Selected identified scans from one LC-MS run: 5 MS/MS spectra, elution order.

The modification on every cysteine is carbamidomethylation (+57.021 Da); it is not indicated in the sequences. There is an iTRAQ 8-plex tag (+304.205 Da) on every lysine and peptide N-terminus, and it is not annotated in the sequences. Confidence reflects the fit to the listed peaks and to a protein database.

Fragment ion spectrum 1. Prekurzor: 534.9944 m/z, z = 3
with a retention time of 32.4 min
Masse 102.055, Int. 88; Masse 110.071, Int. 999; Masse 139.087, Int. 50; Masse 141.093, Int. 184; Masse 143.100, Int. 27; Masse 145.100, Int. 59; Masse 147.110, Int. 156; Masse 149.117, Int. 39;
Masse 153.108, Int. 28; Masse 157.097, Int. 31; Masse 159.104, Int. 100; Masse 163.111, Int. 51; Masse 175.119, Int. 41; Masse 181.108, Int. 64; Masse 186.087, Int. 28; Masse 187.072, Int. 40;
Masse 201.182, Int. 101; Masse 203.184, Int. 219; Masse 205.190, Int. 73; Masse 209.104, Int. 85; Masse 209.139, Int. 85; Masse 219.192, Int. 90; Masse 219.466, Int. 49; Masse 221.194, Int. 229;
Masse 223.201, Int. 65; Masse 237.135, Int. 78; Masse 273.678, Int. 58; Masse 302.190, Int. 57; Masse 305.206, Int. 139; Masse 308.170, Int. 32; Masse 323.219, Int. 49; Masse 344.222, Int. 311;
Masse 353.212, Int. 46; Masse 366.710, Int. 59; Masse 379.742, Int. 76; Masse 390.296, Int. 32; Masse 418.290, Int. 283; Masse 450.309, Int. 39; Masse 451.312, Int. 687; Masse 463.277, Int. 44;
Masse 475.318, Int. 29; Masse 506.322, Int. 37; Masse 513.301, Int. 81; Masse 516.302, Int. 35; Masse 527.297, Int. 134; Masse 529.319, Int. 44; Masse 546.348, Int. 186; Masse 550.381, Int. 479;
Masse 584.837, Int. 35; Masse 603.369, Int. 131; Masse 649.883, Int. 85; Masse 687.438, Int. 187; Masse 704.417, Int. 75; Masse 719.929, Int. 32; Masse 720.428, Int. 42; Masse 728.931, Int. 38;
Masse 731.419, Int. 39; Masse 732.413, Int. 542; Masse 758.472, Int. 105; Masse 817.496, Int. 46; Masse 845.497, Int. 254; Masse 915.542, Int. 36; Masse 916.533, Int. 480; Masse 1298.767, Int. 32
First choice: LQGEIAHVK (99%)
Formula: C58[13C]14H123N19[15N]2O19
Species: Homo sapiens
Observed mass: 1601.961 Da
Assigned peaks:
Masse 102.055, Int. 88 "imm E"; Masse 110.071, Int. 999 "imm H"; Masse 139.087, Int. 50 "unassigned"; Masse 141.093, Int. 184 "unassigned"; Masse 143.100, Int. 27 "unassigned"; Masse 145.100, Int. 59 "unassigned"; Masse 147.110, Int. 156 "unassigned"; Masse 149.117, Int. 39 "unassigned";
Masse 153.108, Int. 28 "unassigned"; Masse 157.097, Int. 31 "unassigned"; Masse 159.104, Int. 100 "unassigned"; Masse 163.111, Int. 51 "unassigned"; Masse 175.119, Int. 41 "unassigned"; Masse 181.108, Int. 64 "unassigned"; Masse 186.087, Int. 28 "internal QG"; Masse 187.072, Int. 40 "unassigned";
Masse 201.182, Int. 101 "unassigned"; Masse 203.184, Int. 219 "unassigned"; Masse 205.190, Int. 73 "unassigned"; Masse 209.104, Int. 85 "unassigned"; Masse 209.139, Int. 85 "unassigned"; Masse 219.192, Int. 90 "unassigned"; Masse 219.466, Int. 49 "unassigned"; Masse 221.194, Int. 229 "unassigned";
Masse 223.201, Int. 65 "unassigned"; Masse 237.135, Int. 78 "unassigned"; Masse 273.678, Int. 58 "unassigned"; Masse 302.190, Int. 57 "unassigned"; Masse 305.206, Int. 139 "unassigned"; Masse 308.170, Int. 32 "internal AHV"; Masse 323.219, Int. 49 "unassigned"; Masse 344.222, Int. 311 "y_3++";
Masse 353.212, Int. 46 "y_7+++"; Masse 366.710, Int. 59 "unassigned"; Masse 379.742, Int. 76 "y_4++"; Masse 390.296, Int. 32 "a_1"; Masse 418.290, Int. 283 "b_1"; Masse 450.309, Int. 39 "unassigned"; Masse 451.312, Int. 687 "y_1"; Masse 463.277, Int. 44 "unassigned";
Masse 475.318, Int. 29 "unassigned"; Masse 506.322, Int. 37 "unassigned"; Masse 513.301, Int. 81 "unassigned"; Masse 516.302, Int. 35 "unassigned"; Masse 527.297, Int. 134 "b_7++"; Masse 529.319, Int. 44 "y_7++"; Masse 546.348, Int. 186 "b_2"; Masse 550.381, Int. 479 "y_2";
Masse 584.837, Int. 35 "y_8-NH3++"; Masse 603.369, Int. 131 "b_3"; Masse 649.883, Int. 85 "unassigned"; Masse 687.438, Int. 187 "y_3"; Masse 704.417, Int. 75 "a_4"; Masse 719.929, Int. 32 "unassigned"; Masse 720.428, Int. 42 "unassigned"; Masse 728.931, Int. 38 "unassigned";
Masse 731.419, Int. 39 "unassigned"; Masse 732.413, Int. 542 "b_4"; Masse 758.472, Int. 105 "y_4"; Masse 817.496, Int. 46 "a_5"; Masse 845.497, Int. 254 "b_5"; Masse 915.542, Int. 36 "unassigned"; Masse 916.533, Int. 480 "b_6"; Masse 1298.767, Int. 32 "unassigned"

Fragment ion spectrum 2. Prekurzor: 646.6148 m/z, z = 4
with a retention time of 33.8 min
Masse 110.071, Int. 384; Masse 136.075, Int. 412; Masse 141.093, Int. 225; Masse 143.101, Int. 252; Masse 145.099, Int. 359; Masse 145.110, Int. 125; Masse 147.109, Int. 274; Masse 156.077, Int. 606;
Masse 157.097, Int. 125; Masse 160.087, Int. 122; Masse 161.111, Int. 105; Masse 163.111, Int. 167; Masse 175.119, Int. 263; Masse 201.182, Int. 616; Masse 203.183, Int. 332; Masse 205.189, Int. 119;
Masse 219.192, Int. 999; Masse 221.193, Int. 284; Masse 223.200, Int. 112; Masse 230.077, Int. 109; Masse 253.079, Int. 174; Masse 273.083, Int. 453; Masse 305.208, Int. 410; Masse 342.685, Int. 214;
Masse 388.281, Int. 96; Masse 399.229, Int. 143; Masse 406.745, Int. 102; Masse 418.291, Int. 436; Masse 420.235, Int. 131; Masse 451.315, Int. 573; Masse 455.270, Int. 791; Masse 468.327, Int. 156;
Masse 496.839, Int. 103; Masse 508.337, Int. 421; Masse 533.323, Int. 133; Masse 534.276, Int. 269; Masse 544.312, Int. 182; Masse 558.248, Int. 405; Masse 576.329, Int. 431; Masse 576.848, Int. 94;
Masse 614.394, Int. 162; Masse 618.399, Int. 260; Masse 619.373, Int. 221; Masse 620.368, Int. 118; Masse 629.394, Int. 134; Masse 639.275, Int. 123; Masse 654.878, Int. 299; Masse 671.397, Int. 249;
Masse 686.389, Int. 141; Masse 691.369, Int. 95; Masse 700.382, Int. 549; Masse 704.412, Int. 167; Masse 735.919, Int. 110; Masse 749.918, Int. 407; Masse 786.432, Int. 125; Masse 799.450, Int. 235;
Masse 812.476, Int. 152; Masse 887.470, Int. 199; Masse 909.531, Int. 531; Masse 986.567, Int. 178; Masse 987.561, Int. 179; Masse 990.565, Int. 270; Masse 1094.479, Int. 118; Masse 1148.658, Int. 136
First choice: KVVGCSCVVVTDYGK (99%)
Formula: C92[13C]21H191N28[15N]3O32S2
Species: Penaeus vannamei
Observed mass: 2582.430 Da
Assigned peaks:
Masse 110.071, Int. 384 "unassigned"; Masse 136.075, Int. 412 "imm Y"; Masse 141.093, Int. 225 "unassigned"; Masse 143.101, Int. 252 "unassigned"; Masse 145.099, Int. 359 "unassigned"; Masse 145.110, Int. 125 "unassigned"; Masse 147.109, Int. 274 "unassigned"; Masse 156.077, Int. 606 "unassigned";
Masse 157.097, Int. 125 "unassigned"; Masse 160.087, Int. 122 "unassigned"; Masse 161.111, Int. 105 "unassigned"; Masse 163.111, Int. 167 "unassigned"; Masse 175.119, Int. 263 "unassigned"; Masse 201.182, Int. 616 "unassigned"; Masse 203.183, Int. 332 "unassigned"; Masse 205.189, Int. 119 "unassigned";
Masse 219.192, Int. 999 "unassigned"; Masse 221.193, Int. 284 "unassigned"; Masse 223.200, Int. 112 "unassigned"; Masse 230.077, Int. 109 "unassigned"; Masse 253.079, Int. 174 "unassigned"; Masse 273.083, Int. 453 "unassigned"; Masse 305.208, Int. 410 "unassigned"; Masse 342.685, Int. 214 "unassigned";
Masse 388.281, Int. 96 "unassigned"; Masse 399.229, Int. 143 "unassigned"; Masse 406.745, Int. 102 "unassigned"; Masse 418.291, Int. 436 "unassigned"; Masse 420.235, Int. 131 "unassigned"; Masse 451.315, Int. 573 "y_1"; Masse 455.270, Int. 791 "unassigned"; Masse 468.327, Int. 156 "b_3++";
Masse 496.839, Int. 103 "b_4++"; Masse 508.337, Int. 421 "y_2"; Masse 533.323, Int. 133 "unassigned"; Masse 534.276, Int. 269 "unassigned"; Masse 544.312, Int. 182 "unassigned"; Masse 558.248, Int. 405 "unassigned"; Masse 576.329, Int. 431 "unassigned"; Masse 576.848, Int. 94 "b_5++";
Masse 614.394, Int. 162 "unassigned"; Masse 618.399, Int. 260 "unassigned"; Masse 619.373, Int. 221 "unassigned"; Masse 620.368, Int. 118 "b_6++"; Masse 629.394, Int. 134 "unassigned"; Masse 639.275, Int. 123 "unassigned"; Masse 654.878, Int. 299 "unassigned"; Masse 671.397, Int. 249 "y_3";
Masse 686.389, Int. 141 "unassigned"; Masse 691.369, Int. 95 "b_7-H2O++"; Masse 700.382, Int. 549 "b_7++"; Masse 704.412, Int. 167 "unassigned"; Masse 735.919, Int. 110 "unassigned"; Masse 749.918, Int. 407 "b_8++"; Masse 786.432, Int. 125 "y_4"; Masse 799.450, Int. 235 "b_9++";
Masse 812.476, Int. 152 "unassigned"; Masse 887.470, Int. 199 "y_5"; Masse 909.531, Int. 531 "unassigned"; Masse 986.567, Int. 178 "unassigned"; Masse 987.561, Int. 179 "unassigned"; Masse 990.565, Int. 270 "unassigned"; Masse 1094.479, Int. 118 "unassigned"; Masse 1148.658, Int. 136 "unassigned"

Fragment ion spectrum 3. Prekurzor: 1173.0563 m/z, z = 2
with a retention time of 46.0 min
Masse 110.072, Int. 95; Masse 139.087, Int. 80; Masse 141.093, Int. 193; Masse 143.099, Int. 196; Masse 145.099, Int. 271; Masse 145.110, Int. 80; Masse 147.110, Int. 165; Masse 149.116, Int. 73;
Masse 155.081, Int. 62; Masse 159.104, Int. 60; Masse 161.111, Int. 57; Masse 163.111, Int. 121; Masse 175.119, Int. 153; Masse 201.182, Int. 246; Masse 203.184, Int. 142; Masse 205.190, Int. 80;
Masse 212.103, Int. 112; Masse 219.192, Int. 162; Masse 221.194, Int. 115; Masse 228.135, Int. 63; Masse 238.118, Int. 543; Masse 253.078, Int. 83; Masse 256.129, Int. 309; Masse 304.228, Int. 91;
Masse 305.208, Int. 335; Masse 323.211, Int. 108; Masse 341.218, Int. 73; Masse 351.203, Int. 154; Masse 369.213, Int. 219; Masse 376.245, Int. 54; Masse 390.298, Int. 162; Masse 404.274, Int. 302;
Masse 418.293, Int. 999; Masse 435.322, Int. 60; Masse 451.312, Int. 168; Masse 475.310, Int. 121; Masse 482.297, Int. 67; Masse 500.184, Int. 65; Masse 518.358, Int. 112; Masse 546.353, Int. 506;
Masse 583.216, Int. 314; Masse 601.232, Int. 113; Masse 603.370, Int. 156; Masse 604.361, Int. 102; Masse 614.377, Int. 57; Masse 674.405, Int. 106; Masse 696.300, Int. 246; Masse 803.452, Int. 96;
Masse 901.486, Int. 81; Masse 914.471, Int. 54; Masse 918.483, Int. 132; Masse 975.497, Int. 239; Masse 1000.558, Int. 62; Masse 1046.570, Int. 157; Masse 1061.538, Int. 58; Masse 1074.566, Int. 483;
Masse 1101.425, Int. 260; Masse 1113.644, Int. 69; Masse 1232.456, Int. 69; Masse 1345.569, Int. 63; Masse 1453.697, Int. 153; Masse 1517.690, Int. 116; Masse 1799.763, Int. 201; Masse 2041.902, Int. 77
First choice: IQPEEVLMPSCCVCYR (90%)
Formula: C92[13C]7H161N26[15N]O30S4
Species: Penaeus vannamei
Observed mass: 2344.098 Da
Assigned peaks:
Masse 110.072, Int. 95 "unassigned"; Masse 139.087, Int. 80 "unassigned"; Masse 141.093, Int. 193 "unassigned"; Masse 143.099, Int. 196 "unassigned"; Masse 145.099, Int. 271 "unassigned"; Masse 145.110, Int. 80 "unassigned"; Masse 147.110, Int. 165 "unassigned"; Masse 149.116, Int. 73 "unassigned";
Masse 155.081, Int. 62 "unassigned"; Masse 159.104, Int. 60 "unassigned"; Masse 161.111, Int. 57 "unassigned"; Masse 163.111, Int. 121 "unassigned"; Masse 175.119, Int. 153 "y_1"; Masse 201.182, Int. 246 "unassigned"; Masse 203.184, Int. 142 "unassigned"; Masse 205.190, Int. 80 "unassigned";
Masse 212.103, Int. 112 "unassigned"; Masse 219.192, Int. 162 "unassigned"; Masse 221.194, Int. 115 "unassigned"; Masse 228.135, Int. 63 "unassigned"; Masse 238.118, Int. 543 "unassigned"; Masse 253.078, Int. 83 "unassigned"; Masse 256.129, Int. 309 "unassigned"; Masse 304.228, Int. 91 "unassigned";
Masse 305.208, Int. 335 "unassigned"; Masse 323.211, Int. 108 "unassigned"; Masse 341.218, Int. 73 "unassigned"; Masse 351.203, Int. 154 "unassigned"; Masse 369.213, Int. 219 "unassigned"; Masse 376.245, Int. 54 "unassigned"; Masse 390.298, Int. 162 "a_1"; Masse 404.274, Int. 302 "unassigned";
Masse 418.293, Int. 999 "b_1"; Masse 435.322, Int. 60 "unassigned"; Masse 451.312, Int. 168 "unassigned"; Masse 475.310, Int. 121 "unassigned"; Masse 482.297, Int. 67 "unassigned"; Masse 500.184, Int. 65 "unassigned"; Masse 518.358, Int. 112 "a_2"; Masse 546.353, Int. 506 "b_2";
Masse 583.216, Int. 314 "unassigned"; Masse 601.232, Int. 113 "unassigned"; Masse 603.370, Int. 156 "unassigned"; Masse 604.361, Int. 102 "unassigned"; Masse 614.377, Int. 57 "unassigned"; Masse 674.405, Int. 106 "unassigned"; Masse 696.300, Int. 246 "unassigned"; Masse 803.452, Int. 96 "unassigned";
Masse 901.486, Int. 81 "b_5"; Masse 914.471, Int. 54 "unassigned"; Masse 918.483, Int. 132 "unassigned"; Masse 975.497, Int. 239 "unassigned"; Masse 1000.558, Int. 62 "b_6"; Masse 1046.570, Int. 157 "unassigned"; Masse 1061.538, Int. 58 "unassigned"; Masse 1074.566, Int. 483 "unassigned";
Masse 1101.425, Int. 260 "y_8"; Masse 1113.644, Int. 69 "b_7"; Masse 1232.456, Int. 69 "y_9"; Masse 1345.569, Int. 63 "y_10"; Masse 1453.697, Int. 153 "unassigned"; Masse 1517.690, Int. 116 "unassigned"; Masse 1799.763, Int. 201 "y_14"; Masse 2041.902, Int. 77 "unassigned"

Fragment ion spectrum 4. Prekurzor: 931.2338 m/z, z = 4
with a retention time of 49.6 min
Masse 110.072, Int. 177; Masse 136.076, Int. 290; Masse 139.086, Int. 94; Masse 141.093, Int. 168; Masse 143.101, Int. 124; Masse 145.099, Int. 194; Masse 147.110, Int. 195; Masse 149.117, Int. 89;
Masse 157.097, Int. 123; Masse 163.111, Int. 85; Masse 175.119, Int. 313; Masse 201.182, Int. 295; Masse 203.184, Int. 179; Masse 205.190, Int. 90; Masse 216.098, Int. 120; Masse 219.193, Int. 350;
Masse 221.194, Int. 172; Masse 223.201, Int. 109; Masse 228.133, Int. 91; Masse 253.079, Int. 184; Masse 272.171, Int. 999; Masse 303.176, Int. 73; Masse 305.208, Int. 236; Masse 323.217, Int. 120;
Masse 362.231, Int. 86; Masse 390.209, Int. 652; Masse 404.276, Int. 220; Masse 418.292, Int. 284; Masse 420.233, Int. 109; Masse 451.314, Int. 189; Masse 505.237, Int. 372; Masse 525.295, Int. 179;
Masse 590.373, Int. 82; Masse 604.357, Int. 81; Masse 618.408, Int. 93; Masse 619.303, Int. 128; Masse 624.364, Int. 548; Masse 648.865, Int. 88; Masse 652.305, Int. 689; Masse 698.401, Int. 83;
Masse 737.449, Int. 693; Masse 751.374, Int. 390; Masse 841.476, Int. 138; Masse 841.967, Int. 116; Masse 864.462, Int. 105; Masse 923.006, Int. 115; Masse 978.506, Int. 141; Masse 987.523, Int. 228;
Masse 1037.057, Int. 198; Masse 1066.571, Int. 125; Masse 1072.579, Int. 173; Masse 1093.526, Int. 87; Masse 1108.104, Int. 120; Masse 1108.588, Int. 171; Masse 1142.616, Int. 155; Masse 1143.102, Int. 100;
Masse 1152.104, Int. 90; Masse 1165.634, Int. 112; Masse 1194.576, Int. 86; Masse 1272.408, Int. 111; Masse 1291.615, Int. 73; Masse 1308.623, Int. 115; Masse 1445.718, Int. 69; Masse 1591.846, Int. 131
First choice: GYVIPGDENKYEVAASLNTDNLVFNSQR (90%)
Formula: C150[13C]14H257N43[15N]2O53
Species: Penaeus vannamei
Observed mass: 3720.906 Da
Assigned peaks:
Masse 110.072, Int. 177 "unassigned"; Masse 136.076, Int. 290 "imm Y"; Masse 139.086, Int. 94 "unassigned"; Masse 141.093, Int. 168 "unassigned"; Masse 143.101, Int. 124 "unassigned"; Masse 145.099, Int. 194 "unassigned"; Masse 147.110, Int. 195 "unassigned"; Masse 149.117, Int. 89 "unassigned";
Masse 157.097, Int. 123 "unassigned"; Masse 163.111, Int. 85 "unassigned"; Masse 175.119, Int. 313 "y_1"; Masse 201.182, Int. 295 "unassigned"; Masse 203.184, Int. 179 "unassigned"; Masse 205.190, Int. 90 "unassigned"; Masse 216.098, Int. 120 "unassigned"; Masse 219.193, Int. 350 "unassigned";
Masse 221.194, Int. 172 "unassigned"; Masse 223.201, Int. 109 "unassigned"; Masse 228.133, Int. 91 "unassigned"; Masse 253.079, Int. 184 "unassigned"; Masse 272.171, Int. 999 "unassigned"; Masse 303.176, Int. 73 "y_2"; Masse 305.208, Int. 236 "unassigned"; Masse 323.217, Int. 120 "unassigned";
Masse 362.231, Int. 86 "b_1"; Masse 390.209, Int. 652 "y_3"; Masse 404.276, Int. 220 "unassigned"; Masse 418.292, Int. 284 "unassigned"; Masse 420.233, Int. 109 "unassigned"; Masse 451.314, Int. 189 "unassigned"; Masse 505.237, Int. 372 "unassigned"; Masse 525.295, Int. 179 "b_2";
Masse 590.373, Int. 82 "unassigned"; Masse 604.357, Int. 81 "unassigned"; Masse 618.408, Int. 93 "unassigned"; Masse 619.303, Int. 128 "unassigned"; Masse 624.364, Int. 548 "b_3"; Masse 648.865, Int. 88 "unassigned"; Masse 652.305, Int. 689 "unassigned"; Masse 698.401, Int. 83 "unassigned";
Masse 737.449, Int. 693 "b_4"; Masse 751.374, Int. 390 "unassigned"; Masse 841.476, Int. 138 "b_10++"; Masse 841.967, Int. 116 "unassigned"; Masse 864.462, Int. 105 "unassigned"; Masse 923.006, Int. 115 "b_11++"; Masse 978.506, Int. 141 "b_12-H2O++"; Masse 987.523, Int. 228 "b_12++";
Masse 1037.057, Int. 198 "b_13++"; Masse 1066.571, Int. 125 "unassigned"; Masse 1072.579, Int. 173 "b_14++"; Masse 1093.526, Int. 87 "unassigned"; Masse 1108.104, Int. 120 "b_15++"; Masse 1108.588, Int. 171 "unassigned"; Masse 1142.616, Int. 155 "b_16-H2O++"; Masse 1143.102, Int. 100 "b_16-NH3++";
Masse 1152.104, Int. 90 "unassigned"; Masse 1165.634, Int. 112 "unassigned"; Masse 1194.576, Int. 86 "unassigned"; Masse 1272.408, Int. 111 "unassigned"; Masse 1291.615, Int. 73 "unassigned"; Masse 1308.623, Int. 115 "unassigned"; Masse 1445.718, Int. 69 "unassigned"; Masse 1591.846, Int. 131 "unassigned"

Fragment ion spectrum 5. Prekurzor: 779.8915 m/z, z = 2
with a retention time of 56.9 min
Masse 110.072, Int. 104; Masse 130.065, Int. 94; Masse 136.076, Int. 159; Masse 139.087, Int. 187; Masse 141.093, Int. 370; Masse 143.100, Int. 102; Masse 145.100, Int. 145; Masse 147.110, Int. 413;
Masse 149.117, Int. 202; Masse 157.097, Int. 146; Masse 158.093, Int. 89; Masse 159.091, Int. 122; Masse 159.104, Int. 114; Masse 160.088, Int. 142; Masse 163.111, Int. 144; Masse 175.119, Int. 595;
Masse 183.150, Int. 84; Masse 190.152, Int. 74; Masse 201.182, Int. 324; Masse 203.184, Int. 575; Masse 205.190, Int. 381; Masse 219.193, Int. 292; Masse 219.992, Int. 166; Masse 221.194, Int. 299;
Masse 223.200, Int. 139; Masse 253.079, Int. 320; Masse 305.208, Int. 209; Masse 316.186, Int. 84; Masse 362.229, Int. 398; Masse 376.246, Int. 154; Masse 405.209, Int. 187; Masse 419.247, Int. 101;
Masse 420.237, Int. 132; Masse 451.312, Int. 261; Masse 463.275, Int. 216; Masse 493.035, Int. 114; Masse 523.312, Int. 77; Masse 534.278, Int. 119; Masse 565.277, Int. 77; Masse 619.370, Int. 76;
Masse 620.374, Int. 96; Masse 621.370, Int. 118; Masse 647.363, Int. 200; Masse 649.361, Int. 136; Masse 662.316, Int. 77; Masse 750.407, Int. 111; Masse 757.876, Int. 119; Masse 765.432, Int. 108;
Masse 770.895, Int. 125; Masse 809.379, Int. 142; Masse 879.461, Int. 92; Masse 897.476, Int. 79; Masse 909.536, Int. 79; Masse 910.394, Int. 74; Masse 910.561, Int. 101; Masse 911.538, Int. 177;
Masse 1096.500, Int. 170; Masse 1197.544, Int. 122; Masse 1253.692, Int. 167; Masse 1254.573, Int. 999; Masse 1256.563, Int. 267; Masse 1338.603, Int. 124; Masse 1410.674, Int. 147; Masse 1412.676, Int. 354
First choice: GTWTFQETER (99%)
Formula: C62[13C]7H103N18[15N]O22
Observed mass: 1557.768 Da
Assigned peaks:
Masse 110.072, Int. 104 "unassigned"; Masse 130.065, Int. 94 "unassigned"; Masse 136.076, Int. 159 "unassigned"; Masse 139.087, Int. 187 "unassigned"; Masse 141.093, Int. 370 "unassigned"; Masse 143.100, Int. 102 "unassigned"; Masse 145.100, Int. 145 "unassigned"; Masse 147.110, Int. 413 "unassigned";
Masse 149.117, Int. 202 "unassigned"; Masse 157.097, Int. 146 "unassigned"; Masse 158.093, Int. 89 "y_1-NH3"; Masse 159.091, Int. 122 "imm W"; Masse 159.104, Int. 114 "unassigned"; Masse 160.088, Int. 142 "unassigned"; Masse 163.111, Int. 144 "unassigned"; Masse 175.119, Int. 595 "y_1";
Masse 183.150, Int. 84 "unassigned"; Masse 190.152, Int. 74 "unassigned"; Masse 201.182, Int. 324 "unassigned"; Masse 203.184, Int. 575 "unassigned"; Masse 205.190, Int. 381 "unassigned"; Masse 219.193, Int. 292 "unassigned"; Masse 219.992, Int. 166 "unassigned"; Masse 221.194, Int. 299 "unassigned";
Masse 223.200, Int. 139 "unassigned"; Masse 253.079, Int. 320 "unassigned"; Masse 305.208, Int. 209 "unassigned"; Masse 316.186, Int. 84 "unassigned"; Masse 362.229, Int. 398 "b_1"; Masse 376.246, Int. 154 "unassigned"; Masse 405.209, Int. 187 "y_3"; Masse 419.247, Int. 101 "unassigned";
Masse 420.237, Int. 132 "unassigned"; Masse 451.312, Int. 261 "unassigned"; Masse 463.275, Int. 216 "unassigned"; Masse 493.035, Int. 114 "unassigned"; Masse 523.312, Int. 77 "unassigned"; Masse 534.278, Int. 119 "unassigned"; Masse 565.277, Int. 77 "unassigned"; Masse 619.370, Int. 76 "unassigned";
Masse 620.374, Int. 96 "unassigned"; Masse 621.370, Int. 118 "a_3"; Masse 647.363, Int. 200 "unassigned"; Masse 649.361, Int. 136 "b_3"; Masse 662.316, Int. 77 "y_5"; Masse 750.407, Int. 111 "b_4"; Masse 757.876, Int. 119 "unassigned"; Masse 765.432, Int. 108 "unassigned";
Masse 770.895, Int. 125 "p-H2O++"; Masse 809.379, Int. 142 "y_6"; Masse 879.461, Int. 92 "b_5-H2O"; Masse 897.476, Int. 79 "b_5"; Masse 909.536, Int. 79 "unassigned"; Masse 910.394, Int. 74 "unassigned"; Masse 910.561, Int. 101 "unassigned"; Masse 911.538, Int. 177 "unassigned";
Masse 1096.500, Int. 170 "y_8"; Masse 1197.544, Int. 122 "y_9"; Masse 1253.692, Int. 167 "unassigned"; Masse 1254.573, Int. 999 "unassigned"; Masse 1256.563, Int. 267 "unassigned"; Masse 1338.603, Int. 124 "unassigned"; Masse 1410.674, Int. 147 "unassigned"; Masse 1412.676, Int. 354 "unassigned"

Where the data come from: Source species: Penaeus vannamei. The digesting enzyme was trypsin. Source instrument: Q Exactive HF.